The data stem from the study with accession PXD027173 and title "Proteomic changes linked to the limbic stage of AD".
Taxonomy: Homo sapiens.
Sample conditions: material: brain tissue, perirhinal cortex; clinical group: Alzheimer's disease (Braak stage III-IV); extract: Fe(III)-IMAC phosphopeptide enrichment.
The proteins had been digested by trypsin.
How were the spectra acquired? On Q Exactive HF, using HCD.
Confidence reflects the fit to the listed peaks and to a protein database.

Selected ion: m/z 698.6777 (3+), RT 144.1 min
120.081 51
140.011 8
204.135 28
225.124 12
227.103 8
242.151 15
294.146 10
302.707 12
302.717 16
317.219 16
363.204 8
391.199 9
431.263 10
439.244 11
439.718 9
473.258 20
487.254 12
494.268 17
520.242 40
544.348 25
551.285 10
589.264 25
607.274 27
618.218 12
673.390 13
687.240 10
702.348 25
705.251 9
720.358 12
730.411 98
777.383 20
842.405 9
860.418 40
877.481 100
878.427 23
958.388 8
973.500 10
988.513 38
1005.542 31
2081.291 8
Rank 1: (-17.03)-QLS(+79.97)PESLGTLQFGELNLGK
Probability: 99%
Precursor mass error: +1.5 ppm; Backbone bonds with an ion: 11 of 18; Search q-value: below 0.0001; Taxon: Homo sapiens; Precursor neutral mass: 2093.011 Da
Peak annotations: 204.135 is y2, 317.219 is y3, 431.263 is y4, 544.348 is y5, 673.390 is y6, 730.411 is y7, 877.481 is y8, 439.244 is y8^2+, 1005.542 is y9, 225.124 is b2, 618.218 is b5, 705.251 is b6, 988.513 is y9-NH3, 494.268 is y9-H2O^2+, 294.146 is b3-H3PO4, 391.199 is b4-H3PO4, 520.242 is b5-H3PO4, 607.274 is b6-H3PO4, 687.240 is b6-H2O, 720.358 is b7-H3PO4, 777.383 is b8-H3PO4, 878.427 is b9-H3PO4, 958.388 is b9-H2O, 227.103 is internal PE, 242.151 is internal LQ, 120.081 is imm(F)